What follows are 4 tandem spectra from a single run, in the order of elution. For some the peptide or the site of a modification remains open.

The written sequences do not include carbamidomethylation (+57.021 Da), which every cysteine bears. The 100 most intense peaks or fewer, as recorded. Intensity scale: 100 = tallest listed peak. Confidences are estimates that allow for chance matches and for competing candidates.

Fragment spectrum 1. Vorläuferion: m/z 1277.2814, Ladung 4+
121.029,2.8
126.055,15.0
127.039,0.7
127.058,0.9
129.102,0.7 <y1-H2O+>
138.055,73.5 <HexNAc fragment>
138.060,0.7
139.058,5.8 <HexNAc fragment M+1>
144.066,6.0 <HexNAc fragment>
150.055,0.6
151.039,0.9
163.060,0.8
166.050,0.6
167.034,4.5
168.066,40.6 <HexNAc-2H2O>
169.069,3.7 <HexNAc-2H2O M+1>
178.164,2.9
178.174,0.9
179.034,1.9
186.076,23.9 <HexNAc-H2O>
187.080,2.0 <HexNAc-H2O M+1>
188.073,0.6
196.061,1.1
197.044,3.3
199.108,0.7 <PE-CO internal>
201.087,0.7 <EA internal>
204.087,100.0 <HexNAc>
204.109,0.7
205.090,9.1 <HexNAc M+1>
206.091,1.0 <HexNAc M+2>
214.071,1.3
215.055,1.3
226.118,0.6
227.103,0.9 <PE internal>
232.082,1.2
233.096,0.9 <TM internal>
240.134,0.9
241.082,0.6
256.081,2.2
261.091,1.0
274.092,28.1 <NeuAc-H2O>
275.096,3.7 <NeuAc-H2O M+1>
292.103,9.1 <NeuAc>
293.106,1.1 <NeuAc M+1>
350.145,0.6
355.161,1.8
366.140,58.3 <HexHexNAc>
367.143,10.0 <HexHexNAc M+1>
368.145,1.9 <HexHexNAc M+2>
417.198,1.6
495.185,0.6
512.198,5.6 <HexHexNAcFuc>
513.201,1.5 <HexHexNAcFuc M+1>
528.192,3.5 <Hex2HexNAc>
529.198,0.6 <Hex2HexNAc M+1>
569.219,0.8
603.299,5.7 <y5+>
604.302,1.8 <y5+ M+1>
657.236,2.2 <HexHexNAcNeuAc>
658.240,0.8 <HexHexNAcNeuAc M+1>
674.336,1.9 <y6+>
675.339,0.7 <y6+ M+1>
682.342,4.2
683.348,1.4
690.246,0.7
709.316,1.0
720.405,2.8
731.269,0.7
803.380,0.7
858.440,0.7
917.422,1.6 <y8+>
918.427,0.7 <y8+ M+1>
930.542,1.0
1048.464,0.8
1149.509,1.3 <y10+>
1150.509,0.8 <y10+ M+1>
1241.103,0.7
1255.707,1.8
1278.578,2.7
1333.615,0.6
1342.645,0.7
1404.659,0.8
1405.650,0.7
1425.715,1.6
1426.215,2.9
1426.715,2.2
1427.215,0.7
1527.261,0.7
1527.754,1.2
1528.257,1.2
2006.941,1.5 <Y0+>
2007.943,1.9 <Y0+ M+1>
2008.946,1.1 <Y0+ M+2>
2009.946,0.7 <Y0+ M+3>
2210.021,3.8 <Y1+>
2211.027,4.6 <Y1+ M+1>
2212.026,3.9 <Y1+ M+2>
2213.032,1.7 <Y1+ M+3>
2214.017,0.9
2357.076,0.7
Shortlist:
  AVISMLNETMNEAPEETK, glycosylated (about 3098 Da of glycan, composition uncertain), taking the precursor as the M+1 isotope peak: 0.90

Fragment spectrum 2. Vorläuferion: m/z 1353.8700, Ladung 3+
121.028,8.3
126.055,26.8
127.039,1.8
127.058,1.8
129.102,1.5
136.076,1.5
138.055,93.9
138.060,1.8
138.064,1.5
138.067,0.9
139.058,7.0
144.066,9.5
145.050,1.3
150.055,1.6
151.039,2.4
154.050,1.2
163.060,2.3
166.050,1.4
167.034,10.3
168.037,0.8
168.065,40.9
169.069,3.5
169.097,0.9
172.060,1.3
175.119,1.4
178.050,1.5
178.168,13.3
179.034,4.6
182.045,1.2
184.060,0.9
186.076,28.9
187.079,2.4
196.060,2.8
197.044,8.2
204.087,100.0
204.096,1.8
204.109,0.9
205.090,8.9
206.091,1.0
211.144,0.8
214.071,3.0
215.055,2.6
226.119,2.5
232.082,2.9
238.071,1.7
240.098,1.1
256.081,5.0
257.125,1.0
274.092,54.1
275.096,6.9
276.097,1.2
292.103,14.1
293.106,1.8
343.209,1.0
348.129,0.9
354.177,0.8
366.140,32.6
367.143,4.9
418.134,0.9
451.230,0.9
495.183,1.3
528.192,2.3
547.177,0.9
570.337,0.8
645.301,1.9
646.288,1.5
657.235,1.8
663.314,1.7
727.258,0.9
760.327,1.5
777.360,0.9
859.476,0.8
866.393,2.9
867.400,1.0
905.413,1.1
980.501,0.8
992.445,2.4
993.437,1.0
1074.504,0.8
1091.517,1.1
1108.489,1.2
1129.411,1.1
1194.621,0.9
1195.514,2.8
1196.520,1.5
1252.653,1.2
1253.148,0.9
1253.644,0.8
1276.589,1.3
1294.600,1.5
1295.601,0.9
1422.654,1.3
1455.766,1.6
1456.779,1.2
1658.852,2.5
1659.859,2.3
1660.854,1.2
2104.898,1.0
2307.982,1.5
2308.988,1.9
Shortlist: no peptide assigned

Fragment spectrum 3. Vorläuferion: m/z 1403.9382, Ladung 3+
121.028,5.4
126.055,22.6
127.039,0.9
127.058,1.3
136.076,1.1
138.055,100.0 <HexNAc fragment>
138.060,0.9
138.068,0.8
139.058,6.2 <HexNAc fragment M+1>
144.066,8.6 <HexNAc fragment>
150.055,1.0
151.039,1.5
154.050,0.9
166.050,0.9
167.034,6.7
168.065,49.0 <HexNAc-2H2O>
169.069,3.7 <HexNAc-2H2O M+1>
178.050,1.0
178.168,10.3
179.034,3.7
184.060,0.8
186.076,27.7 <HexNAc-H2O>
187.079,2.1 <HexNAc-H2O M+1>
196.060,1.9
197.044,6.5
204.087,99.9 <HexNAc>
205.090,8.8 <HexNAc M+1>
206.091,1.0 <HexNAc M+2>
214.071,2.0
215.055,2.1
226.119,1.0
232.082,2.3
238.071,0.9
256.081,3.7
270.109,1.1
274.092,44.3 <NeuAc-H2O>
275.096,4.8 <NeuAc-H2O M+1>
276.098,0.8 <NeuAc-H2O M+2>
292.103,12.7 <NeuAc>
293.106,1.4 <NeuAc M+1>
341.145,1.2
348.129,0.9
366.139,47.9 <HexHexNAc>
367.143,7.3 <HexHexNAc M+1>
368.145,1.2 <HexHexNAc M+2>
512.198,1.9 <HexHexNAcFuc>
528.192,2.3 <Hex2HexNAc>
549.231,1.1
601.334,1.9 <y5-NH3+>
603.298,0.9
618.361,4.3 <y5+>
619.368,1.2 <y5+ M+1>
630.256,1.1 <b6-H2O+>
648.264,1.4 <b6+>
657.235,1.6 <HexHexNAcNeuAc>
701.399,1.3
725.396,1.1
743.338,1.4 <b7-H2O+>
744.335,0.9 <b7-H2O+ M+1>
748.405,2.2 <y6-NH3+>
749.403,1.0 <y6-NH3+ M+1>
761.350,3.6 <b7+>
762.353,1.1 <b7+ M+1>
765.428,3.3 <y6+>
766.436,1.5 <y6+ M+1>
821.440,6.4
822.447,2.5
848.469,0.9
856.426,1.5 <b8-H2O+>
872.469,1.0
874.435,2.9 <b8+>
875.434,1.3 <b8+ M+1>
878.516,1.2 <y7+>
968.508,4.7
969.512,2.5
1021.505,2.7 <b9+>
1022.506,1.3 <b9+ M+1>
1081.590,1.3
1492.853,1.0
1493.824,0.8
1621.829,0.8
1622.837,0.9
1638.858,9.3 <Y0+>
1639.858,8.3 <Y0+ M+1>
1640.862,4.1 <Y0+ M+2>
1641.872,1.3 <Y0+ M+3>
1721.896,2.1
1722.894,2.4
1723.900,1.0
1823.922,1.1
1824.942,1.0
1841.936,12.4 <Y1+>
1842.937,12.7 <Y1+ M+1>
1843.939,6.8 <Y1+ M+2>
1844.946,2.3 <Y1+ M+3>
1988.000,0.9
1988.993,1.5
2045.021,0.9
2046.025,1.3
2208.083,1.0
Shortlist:
  MTQESALIFPFLNK plus an N-glycan near 2571 Da; its composition is open: 0.90

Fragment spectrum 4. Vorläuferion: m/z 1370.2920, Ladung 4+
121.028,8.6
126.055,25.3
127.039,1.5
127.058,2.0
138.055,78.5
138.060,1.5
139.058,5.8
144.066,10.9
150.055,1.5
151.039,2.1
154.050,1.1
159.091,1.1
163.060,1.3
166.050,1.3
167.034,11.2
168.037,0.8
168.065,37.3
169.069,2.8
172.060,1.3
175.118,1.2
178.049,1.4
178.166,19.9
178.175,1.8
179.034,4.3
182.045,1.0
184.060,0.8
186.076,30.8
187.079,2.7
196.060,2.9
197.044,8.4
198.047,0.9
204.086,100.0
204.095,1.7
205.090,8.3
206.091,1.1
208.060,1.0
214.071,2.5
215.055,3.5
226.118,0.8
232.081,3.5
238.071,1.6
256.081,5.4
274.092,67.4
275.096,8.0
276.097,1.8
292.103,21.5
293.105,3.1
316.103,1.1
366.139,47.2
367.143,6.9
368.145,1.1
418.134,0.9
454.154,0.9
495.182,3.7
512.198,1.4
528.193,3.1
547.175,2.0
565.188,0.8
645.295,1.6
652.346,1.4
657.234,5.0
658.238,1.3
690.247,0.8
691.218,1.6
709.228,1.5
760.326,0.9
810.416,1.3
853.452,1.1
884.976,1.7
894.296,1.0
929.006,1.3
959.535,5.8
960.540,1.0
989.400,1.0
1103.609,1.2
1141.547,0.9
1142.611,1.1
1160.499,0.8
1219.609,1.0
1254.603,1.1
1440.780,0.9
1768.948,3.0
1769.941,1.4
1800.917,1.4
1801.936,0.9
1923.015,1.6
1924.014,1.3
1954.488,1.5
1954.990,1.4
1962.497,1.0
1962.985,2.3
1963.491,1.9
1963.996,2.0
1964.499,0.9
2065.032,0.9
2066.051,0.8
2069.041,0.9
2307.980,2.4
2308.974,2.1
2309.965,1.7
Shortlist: none found

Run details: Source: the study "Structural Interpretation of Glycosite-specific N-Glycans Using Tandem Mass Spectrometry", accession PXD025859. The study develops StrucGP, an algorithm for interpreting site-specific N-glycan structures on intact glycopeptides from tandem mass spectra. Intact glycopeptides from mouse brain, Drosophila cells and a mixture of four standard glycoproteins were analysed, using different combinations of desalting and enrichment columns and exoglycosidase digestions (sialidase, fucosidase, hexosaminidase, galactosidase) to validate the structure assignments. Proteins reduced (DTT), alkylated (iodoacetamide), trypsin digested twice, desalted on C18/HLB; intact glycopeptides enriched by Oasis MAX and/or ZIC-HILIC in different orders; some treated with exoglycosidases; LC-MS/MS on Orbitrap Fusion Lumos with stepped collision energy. Proteolysis: trypsin. Peptides were fragmented with HCD and the spectra were recorded on Orbitrap Fusion Lumos.